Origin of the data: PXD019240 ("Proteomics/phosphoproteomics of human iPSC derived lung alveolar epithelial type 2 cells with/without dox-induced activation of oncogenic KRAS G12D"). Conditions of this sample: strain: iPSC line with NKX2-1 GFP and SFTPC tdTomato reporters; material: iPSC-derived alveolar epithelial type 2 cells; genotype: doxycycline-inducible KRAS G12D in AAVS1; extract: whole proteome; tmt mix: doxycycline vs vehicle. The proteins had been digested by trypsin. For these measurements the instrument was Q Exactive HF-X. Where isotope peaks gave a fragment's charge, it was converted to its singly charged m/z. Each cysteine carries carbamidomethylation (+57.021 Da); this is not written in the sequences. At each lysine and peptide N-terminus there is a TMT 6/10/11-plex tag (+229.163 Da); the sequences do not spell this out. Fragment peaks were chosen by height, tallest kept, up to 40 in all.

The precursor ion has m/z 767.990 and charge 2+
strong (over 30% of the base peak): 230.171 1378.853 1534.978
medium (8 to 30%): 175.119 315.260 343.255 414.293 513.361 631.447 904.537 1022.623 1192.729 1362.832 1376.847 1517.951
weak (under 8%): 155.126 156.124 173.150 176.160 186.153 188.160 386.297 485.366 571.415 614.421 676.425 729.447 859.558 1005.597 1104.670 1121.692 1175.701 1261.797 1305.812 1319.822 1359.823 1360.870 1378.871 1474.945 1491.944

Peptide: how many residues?
9 amino acid residues.

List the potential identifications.
LAVYIDKVR, probability 99%

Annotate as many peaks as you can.
m/z 175.12: y1
m/z 230.17: tag ion
m/z 315.26: a1
m/z 343.26: b1
m/z 386.30: a2
m/z 414.29: b2
m/z 485.37: a3
m/z 513.36: b3
m/z 614.42: y3-NH3
m/z 631.45: y3
m/z 676.43: b4
m/z 729.45: y4-NH3
m/z 859.56: y5
m/z 904.54: b6
m/z 1005.60: y6-NH3
m/z 1022.62: y6
m/z 1104.67: y7-NH3
m/z 1121.69: y7
m/z 1175.70: y8-NH3
m/z 1192.73: y8
m/z 1261.80: b7
m/z 1360.87: b8
m/z 1534.98: precursor

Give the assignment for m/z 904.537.
m/z 904.537 is assigned as b6, that is, the first 6 residues (LAVYID), charge 1+.

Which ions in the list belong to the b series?
b1, b2, b3, b4, b6, b7 and b8.

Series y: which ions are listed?
y1, y3, y5, y6, y7 and y8.